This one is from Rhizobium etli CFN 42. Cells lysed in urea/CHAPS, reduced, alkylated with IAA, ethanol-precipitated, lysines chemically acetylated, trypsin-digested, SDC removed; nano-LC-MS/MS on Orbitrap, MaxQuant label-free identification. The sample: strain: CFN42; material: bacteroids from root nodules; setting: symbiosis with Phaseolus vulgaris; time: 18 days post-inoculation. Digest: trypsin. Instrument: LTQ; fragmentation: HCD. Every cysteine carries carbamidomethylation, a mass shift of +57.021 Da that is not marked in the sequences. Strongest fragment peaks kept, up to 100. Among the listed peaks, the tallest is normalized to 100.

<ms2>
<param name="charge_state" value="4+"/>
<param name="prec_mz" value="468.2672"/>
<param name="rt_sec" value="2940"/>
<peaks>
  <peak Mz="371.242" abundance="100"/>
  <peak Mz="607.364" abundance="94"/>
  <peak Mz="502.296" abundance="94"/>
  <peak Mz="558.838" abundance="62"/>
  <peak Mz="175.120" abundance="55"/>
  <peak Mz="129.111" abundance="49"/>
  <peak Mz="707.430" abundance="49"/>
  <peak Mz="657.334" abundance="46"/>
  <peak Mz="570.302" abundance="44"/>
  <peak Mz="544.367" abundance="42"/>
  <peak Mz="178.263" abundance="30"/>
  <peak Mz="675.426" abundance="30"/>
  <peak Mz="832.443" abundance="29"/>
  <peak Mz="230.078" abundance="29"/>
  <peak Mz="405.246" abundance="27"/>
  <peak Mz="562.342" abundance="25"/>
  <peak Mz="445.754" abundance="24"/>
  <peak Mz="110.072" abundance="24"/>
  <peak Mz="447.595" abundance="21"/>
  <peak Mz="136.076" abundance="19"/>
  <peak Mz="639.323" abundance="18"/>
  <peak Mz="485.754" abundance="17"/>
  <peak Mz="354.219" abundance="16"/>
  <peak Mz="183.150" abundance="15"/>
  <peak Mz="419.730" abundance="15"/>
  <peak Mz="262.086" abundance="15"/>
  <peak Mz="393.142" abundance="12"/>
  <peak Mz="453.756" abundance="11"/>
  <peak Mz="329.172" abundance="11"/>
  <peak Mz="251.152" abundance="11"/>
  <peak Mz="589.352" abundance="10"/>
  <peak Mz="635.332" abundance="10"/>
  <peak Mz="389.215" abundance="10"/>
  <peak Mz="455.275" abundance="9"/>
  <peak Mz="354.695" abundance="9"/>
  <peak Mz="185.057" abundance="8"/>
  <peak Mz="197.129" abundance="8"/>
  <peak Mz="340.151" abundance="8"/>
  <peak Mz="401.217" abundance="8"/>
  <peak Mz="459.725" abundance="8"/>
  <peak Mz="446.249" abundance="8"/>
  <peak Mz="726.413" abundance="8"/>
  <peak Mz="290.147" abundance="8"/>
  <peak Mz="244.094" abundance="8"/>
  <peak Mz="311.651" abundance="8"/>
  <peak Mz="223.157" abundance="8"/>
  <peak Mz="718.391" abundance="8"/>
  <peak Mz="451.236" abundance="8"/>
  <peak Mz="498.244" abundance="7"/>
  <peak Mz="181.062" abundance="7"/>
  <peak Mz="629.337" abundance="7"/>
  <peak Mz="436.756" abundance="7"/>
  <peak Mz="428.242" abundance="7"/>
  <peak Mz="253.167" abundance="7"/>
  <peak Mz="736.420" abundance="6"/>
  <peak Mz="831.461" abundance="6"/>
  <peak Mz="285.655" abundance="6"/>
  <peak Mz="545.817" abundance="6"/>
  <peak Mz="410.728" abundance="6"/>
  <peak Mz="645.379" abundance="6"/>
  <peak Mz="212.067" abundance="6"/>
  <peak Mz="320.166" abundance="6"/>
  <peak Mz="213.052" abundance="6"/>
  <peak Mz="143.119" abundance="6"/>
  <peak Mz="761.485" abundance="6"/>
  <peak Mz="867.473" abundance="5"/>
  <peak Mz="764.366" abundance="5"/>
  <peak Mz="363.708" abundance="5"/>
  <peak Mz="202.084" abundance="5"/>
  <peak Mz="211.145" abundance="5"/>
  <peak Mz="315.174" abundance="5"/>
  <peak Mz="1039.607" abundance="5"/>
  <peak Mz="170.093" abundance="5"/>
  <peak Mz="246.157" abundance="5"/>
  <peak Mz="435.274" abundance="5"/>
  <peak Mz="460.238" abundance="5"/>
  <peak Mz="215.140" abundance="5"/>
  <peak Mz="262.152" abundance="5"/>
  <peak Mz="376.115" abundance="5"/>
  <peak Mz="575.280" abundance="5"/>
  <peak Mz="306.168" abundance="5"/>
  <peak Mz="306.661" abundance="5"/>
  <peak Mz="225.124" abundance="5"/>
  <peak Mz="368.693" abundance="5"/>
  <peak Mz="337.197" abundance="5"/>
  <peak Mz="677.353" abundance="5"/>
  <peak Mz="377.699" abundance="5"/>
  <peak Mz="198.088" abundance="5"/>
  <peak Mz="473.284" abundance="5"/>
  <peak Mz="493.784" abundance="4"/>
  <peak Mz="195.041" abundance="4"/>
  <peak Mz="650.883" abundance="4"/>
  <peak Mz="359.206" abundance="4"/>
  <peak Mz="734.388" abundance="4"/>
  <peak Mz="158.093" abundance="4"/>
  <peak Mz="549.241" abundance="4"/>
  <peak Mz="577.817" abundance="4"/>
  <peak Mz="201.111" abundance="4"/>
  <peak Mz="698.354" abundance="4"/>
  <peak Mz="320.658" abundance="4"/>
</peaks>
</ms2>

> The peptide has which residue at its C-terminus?
R = arginine.

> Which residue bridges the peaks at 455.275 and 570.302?
Between the peaks lies a gap of 115.027, matching aspartate (D), for which the residue mass is 115.027.

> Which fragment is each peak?
mz,ion
175.12,y1 +R
401.22,y3 +PE
201.11,y3 2+
635.33,y5 +PH
445.75,y7 2+ +VR
502.30,y8 2+ +L
558.84,y9 2+ +I
607.36,y10 2+ +P
405.25,y10 3+
650.88,y11 2+ +S
455.28,b4
570.30,b5 +D
285.66,b5 2+
657.33,b6 +S
329.17,b6 2+
377.70,b7 2+ +P
867.47,b8 +I
158.09,y1-NH3
493.78,y8-NH3 2+
253.17,b2-NH3
639.32,b6-H2O
320.17,b6-H2O 2+
320.66,b6-NH3 2+
368.69,b7-H2O 2+
726.41,b13-H2O 2+
629.34,a6
183.15,PI-CO internal
211.15,PI internal
244.09,QD internal
110.07,Imm-H

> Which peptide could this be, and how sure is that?
LRGQDSPILVRPHPER - secure, 99%

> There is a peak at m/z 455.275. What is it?
It is b4 at m/z 455.275: the first 4 residues (LRGQ), charge 1+.

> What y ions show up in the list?
y1, y3, y5, y7, y8, y9, y10 and y11.

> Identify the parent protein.
Plasmid partitioning protein RepBb (repBb, Q2K287), residues 106 to 121.

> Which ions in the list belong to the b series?
b4, b5, b6, b7 and b8.